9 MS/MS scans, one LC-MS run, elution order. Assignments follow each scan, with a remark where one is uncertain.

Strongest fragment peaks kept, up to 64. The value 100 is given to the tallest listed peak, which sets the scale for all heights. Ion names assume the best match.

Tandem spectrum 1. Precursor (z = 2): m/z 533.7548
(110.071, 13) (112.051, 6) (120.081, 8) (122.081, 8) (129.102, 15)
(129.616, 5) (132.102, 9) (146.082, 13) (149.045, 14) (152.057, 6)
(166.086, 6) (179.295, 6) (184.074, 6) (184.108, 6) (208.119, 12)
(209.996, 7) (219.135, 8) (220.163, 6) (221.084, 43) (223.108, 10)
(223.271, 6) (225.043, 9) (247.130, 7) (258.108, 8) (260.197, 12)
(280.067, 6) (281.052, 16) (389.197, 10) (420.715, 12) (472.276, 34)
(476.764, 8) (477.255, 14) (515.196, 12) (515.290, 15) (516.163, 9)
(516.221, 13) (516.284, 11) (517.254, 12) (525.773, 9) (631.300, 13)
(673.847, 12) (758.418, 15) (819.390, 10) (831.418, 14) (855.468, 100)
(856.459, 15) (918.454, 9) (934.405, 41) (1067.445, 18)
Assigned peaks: nothing assigned
Possible peptides: none found

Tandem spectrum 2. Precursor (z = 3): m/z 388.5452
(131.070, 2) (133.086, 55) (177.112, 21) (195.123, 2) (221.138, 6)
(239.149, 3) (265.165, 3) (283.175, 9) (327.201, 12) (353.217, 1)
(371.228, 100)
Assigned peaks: nothing assigned
Possible peptides: none found

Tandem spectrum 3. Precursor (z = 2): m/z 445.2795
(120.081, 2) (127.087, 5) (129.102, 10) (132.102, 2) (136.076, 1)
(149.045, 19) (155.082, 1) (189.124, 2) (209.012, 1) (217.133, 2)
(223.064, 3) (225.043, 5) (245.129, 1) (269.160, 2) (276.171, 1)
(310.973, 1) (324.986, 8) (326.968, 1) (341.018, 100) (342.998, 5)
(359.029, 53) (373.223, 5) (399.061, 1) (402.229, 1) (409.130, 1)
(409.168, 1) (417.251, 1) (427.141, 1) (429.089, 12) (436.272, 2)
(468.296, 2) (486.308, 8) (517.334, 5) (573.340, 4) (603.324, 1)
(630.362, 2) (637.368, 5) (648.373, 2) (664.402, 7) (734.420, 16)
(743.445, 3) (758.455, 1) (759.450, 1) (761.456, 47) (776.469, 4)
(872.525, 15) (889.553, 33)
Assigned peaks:
immonium F	120.081
y1	132.102
y2	189.124
b2	276.171
b3	373.223
precursor-18^2	436.272
b4-18	468.296
b4	486.308
y5	517.334
b5	573.340
y7-18	743.445
b7	758.455
y7	761.456
precursor	889.553
Possible peptides:
1. KFPLSKGL, high, 85%
Formula: C43H72N10O10
Residues whose order the peaks leave open: none

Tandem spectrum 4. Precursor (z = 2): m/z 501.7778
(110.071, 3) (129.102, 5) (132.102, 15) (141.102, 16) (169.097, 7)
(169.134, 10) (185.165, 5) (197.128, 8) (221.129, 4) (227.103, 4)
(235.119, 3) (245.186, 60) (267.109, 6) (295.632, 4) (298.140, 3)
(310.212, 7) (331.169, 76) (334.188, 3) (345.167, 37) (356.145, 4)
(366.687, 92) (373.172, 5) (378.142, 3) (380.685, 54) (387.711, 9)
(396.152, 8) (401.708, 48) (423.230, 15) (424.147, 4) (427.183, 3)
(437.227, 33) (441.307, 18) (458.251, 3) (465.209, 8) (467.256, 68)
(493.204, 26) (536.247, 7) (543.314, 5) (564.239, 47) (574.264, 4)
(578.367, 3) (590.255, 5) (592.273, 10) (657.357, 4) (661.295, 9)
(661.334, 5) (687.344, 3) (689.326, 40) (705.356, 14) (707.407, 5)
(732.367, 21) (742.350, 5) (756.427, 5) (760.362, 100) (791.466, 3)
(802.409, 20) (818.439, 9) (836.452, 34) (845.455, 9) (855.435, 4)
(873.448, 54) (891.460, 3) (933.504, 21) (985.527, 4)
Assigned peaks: nothing assigned
Possible peptides: unidentified
A peptide near this m/z would explain some peaks: APEEHPVLL/2 at m/z 502.77, with y1 132.102, b2 169.097, y2 245.186, b3 298.140, b4 427.183, y4 441.307, b5 564.239, y5 578.367, b6 661.295, y6 707.407, b7 760.362, y7 836.452, b8 873.448, y8 933.504

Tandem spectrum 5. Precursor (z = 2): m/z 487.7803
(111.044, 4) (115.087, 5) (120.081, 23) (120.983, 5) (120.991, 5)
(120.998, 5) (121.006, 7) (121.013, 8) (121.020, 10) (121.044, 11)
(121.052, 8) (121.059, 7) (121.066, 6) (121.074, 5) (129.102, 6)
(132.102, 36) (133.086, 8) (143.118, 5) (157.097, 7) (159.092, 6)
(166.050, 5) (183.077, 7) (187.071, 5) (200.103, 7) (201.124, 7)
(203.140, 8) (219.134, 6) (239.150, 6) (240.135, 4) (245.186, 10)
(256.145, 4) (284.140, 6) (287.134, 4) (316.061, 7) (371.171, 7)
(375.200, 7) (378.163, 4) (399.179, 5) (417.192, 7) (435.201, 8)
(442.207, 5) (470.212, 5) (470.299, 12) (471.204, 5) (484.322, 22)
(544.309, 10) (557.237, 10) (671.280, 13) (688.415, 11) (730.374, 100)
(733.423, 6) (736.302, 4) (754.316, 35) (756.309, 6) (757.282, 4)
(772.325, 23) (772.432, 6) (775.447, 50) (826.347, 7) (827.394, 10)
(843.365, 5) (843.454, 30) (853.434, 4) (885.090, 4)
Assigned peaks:
y1	132.102
b2-17	183.077
b2	200.103
y2	245.186
b3	287.134
internal KDIL	470.299
y6	688.415
b7	730.374
y7	775.447
b8	843.454
Possible peptides:
1. AQSSKDILL, moderate, 70%
Probable second peptide in the scan: SPWADNTAL/2 at m/z 487.73, with y2 203.140, b3 371.171, b4 442.207, b5 557.237, b6 671.280, b7 772.325, b8 843.365

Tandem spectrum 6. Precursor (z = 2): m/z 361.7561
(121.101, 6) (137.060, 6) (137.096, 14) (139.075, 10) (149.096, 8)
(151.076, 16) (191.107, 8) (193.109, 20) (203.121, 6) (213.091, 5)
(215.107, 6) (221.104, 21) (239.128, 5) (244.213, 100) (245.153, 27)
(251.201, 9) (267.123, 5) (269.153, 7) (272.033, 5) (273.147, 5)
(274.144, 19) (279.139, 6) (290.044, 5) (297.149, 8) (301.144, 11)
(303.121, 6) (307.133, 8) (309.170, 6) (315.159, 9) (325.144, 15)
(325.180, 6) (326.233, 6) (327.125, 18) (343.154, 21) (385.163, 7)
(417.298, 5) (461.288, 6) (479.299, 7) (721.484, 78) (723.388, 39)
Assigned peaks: nothing assigned
Possible peptides: none found

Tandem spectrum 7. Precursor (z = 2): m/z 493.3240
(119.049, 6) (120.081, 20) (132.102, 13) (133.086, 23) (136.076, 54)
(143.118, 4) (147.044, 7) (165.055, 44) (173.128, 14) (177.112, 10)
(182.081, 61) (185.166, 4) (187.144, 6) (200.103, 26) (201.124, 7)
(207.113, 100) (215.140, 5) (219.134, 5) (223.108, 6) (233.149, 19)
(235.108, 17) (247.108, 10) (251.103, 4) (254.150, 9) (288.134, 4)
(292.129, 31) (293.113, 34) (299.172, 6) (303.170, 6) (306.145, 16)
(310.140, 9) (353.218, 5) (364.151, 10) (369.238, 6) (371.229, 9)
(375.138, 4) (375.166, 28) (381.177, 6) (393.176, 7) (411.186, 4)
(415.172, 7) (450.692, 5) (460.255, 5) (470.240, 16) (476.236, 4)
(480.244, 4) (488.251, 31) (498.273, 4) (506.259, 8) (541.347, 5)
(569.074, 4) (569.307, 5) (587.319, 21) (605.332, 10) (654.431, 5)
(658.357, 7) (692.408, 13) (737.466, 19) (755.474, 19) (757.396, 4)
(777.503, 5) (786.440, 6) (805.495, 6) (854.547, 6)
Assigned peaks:
y1	132.102
b7-18^2	369.238
b5	541.347
b6	654.431
b7-18	737.466
b7	755.474
b8	854.547
Possible peptides:
1. RVVSVLTVL, very low, 25%
2. QAKVKVTVL, very low, 25%
Different peptides fit this precursor.

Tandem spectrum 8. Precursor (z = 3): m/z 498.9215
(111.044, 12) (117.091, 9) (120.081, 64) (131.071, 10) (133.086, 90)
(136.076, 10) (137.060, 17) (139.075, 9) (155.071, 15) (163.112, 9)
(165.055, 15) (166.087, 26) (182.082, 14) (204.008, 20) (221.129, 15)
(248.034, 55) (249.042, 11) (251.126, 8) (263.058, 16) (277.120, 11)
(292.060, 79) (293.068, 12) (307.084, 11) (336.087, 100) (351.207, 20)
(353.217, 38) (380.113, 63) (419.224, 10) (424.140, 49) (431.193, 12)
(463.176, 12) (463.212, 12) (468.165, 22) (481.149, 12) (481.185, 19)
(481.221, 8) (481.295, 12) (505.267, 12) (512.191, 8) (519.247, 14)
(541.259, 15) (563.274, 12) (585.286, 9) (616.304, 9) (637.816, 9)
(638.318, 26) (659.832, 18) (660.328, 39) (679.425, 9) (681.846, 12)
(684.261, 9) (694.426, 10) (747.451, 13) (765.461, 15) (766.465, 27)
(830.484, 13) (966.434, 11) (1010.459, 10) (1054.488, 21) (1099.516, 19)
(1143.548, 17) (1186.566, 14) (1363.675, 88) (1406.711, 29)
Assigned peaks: nothing assigned
Possible peptides: none found

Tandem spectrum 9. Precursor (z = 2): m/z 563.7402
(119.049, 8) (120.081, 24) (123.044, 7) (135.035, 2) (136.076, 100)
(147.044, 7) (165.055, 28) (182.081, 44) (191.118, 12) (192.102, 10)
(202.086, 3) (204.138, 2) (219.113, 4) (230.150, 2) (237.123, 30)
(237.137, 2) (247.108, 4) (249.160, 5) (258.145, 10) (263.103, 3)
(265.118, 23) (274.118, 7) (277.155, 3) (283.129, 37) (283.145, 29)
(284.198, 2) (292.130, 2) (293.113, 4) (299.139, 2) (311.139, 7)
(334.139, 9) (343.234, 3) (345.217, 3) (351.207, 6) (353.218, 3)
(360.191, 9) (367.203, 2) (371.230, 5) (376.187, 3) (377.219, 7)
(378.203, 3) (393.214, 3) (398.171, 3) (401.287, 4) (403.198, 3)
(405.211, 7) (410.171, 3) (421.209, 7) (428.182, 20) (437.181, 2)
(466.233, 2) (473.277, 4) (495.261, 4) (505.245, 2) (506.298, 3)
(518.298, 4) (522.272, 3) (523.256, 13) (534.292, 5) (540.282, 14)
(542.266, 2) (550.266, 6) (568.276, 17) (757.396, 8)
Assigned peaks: nothing assigned
Possible peptides: no confident match

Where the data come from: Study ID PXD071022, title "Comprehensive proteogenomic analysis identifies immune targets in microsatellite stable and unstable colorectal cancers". The sample under study is from Homo sapiens. Experimental condition: material: primary tumor tissue (colon); clinical group: mucinous adenocarcinoma; extract: HLA class I peptides (W6/32 immunoprecipitation). Peptides analyzed as is, no protease digest. The spectra were recorded on Orbitrap Ascend.